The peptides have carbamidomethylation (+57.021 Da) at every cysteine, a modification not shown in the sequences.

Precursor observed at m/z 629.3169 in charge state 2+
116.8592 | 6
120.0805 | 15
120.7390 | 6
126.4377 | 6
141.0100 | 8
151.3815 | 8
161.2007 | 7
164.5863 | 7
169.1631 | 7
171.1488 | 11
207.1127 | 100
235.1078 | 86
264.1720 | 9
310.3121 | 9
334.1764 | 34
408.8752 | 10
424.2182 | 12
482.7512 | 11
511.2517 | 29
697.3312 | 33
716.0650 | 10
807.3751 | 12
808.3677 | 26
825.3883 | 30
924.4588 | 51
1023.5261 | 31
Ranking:
  SFVVQWSNYK, probability 0.99
Calculated mass: 1256.6190 Da | Precursor error: +0.2 ppm | Cleavages seen: 6 of 9 | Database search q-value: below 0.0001 | Organism: Flavobacterium johnsoniae | Measured neutral mass: 1256.619 Da
Ions assigned: 120.08 imm. F; 207.11 a2; 235.11 b2; 334.18 b3; 424.22 y3; 511.25 y4; 697.33 y5; 807.38 y6-H2O; 808.37 y6-NH3; 825.39 y6; 924.46 y7; 1023.53 y8

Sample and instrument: Material from Flavobacterium johnsoniae UW101 was analysed. The sample: strain: UW101; extract: SDS-PAGE gel bands, trypsin digest. Protein cleavage by trypsin. The mass spectrometer used for acquisition was Orbitrap Fusion Lumos.